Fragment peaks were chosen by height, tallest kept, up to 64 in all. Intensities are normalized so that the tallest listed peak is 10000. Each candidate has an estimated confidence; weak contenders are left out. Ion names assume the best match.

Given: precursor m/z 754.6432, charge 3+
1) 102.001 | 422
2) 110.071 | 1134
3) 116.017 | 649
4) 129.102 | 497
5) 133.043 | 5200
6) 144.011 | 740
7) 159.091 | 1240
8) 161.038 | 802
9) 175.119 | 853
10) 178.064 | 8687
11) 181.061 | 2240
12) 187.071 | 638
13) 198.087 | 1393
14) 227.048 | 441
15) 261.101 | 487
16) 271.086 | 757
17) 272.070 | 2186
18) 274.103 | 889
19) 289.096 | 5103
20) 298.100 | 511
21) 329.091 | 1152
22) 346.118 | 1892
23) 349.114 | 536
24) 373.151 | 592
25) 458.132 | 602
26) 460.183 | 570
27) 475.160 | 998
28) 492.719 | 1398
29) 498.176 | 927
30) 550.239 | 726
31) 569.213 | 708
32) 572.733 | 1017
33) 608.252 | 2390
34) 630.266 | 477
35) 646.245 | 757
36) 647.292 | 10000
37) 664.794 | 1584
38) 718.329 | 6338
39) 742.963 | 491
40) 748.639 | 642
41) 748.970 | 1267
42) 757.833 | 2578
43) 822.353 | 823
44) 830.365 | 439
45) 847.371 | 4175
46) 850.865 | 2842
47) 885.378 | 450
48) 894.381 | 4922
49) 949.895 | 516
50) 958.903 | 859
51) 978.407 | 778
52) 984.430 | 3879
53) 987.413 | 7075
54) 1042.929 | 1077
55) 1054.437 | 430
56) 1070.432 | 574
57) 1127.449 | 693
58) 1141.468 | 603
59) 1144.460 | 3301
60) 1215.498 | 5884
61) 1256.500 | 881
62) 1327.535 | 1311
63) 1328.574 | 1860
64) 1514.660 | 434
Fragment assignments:
- immonium H, 110.071
- a1, 133.043
- immonium W, 159.091
- y1, 175.119
- int. GE, 187.071
- a2, 261.101
- b2-H2O, 271.086
- b2-NH3, 272.070
- int. GES, 274.103
- b2, 289.096
- b3-NH3, 329.091
- b3, 346.118
- int. GEW, 373.151
- b4-NH3, 458.132
- int. SGEW, 460.183
- b4, 475.160
- y9++, 492.719
- int. AC[Carbamidomethyl]HE, 498.176
- y5, 550.239
- y10++, 572.733
- y11++, 608.252
- y6-NH3, 630.266
- y6, 647.292
- y12++, 664.794
- y7, 718.329
- p-H2O+++, 748.639
- p-NH3+++, 748.970
- y13++, 757.833
- y14++, 822.353
- y8, 847.371
- y15++, 850.865
- y16-H2O++, 885.378
- y16++, 894.381
- y17-H2O++, 949.895
- y17++, 958.903
- y18-H2O++, 978.407
- y9, 984.430
- y18++, 987.413
- y19-NH3++, 1042.929
- y10, 1144.460
- y11, 1215.498
- y12, 1328.574
- y13, 1514.660
Peptide candidates:
* C[Carbamidomethyl]QGESGEWIAC[Carbamidomethyl]HEAPGGTC[Carbamidomethyl]R - 99%
Modified residues: carbamidomethylation on C1, carbamidomethylation on C11 and carbamidomethylation on C19
Molecular formula: C90H136N30O33S3
Monoisotopic mass: 2260.9048 Da
Precursor mass error: +1.3 ppm
Cleavages seen: 15 of 19
Measured neutral mass: 2260.908 Da

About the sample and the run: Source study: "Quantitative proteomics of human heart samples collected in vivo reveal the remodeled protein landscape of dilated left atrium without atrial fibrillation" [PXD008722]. Taxonomy: Homo sapiens. Experimental condition: material: right atrium biopsy; clinical group: mitral valve regurgitation; fraction: 6. Peptides were generated by digestion with trypsin. Mass spectrometer: Q Exactive. Fragmentation method: HCD.